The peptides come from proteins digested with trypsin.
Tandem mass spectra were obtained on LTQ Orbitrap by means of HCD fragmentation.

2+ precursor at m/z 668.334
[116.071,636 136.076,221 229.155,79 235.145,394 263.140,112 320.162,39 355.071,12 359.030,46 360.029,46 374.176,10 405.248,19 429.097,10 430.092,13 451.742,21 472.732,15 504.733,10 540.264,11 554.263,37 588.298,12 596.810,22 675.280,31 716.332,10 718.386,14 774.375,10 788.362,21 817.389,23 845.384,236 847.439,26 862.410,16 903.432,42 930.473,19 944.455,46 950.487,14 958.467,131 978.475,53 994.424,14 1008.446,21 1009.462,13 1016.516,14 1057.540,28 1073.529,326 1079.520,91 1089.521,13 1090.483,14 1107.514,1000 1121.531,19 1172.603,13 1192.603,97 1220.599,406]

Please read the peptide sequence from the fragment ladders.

Precursor m/z 668.334, charge 2+, neutral mass 1334.653 Da.

y ions in order from the C-terminus, measured from water plus a proton (19.018):
y1 116.071: +97.053 = P
y2 229.155: +113.084 = L/I
y 774.375: +545.220 = a gap, not read here
y 903.432: +129.057 = E
y 1016.516: +113.084 = L/I
y 1073.529: +57.013 = G
y 1172.603: +99.074 = V
Last y ion to whole peptide (MH+): 163.06 = Y

b series, N-terminal end first, starting from the mass of a proton (1.007):
b2 263.140: +262.133 = maybe V + Y; order not shown
b3 320.162: +57.022 = G
b 718.386: +398.224 = a gap, not read here
b 847.439: +129.053 = E
b 978.475: +131.036 = M
b 1107.514: +129.039 = E
b 1220.599: +113.085 = L/I
The last b ion falls 97.05 short of MH+ minus water, which corresponds to P

Given the precursor mass, the b ion at 718.386 and the y ion at 774.375 break bonds that are 156.09 apart: R

This spectrum was matched to YVGIEREMEIP, which has a computed mass of 1334.654 Da. The steps do not tell L from I, so the letters chosen there are not shown by the ladders.

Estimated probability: 0.99
Interpreted peaks:
b9 1107.514
y1 116.071
b10 1220.599
a2 235.145
y9 1073.529
imm. Y 136.076
b2 263.140
a10 1192.603
a9 1079.520
y2 229.155
b8 978.475
y7 903.432
b3 320.162
b9++ 554.263
b7 847.439
b6 718.386
y8 1016.516
b9-NH3 1090.483
y10 1172.603
b9-H2O 1089.521
internal-MEI 374.176
y6 774.375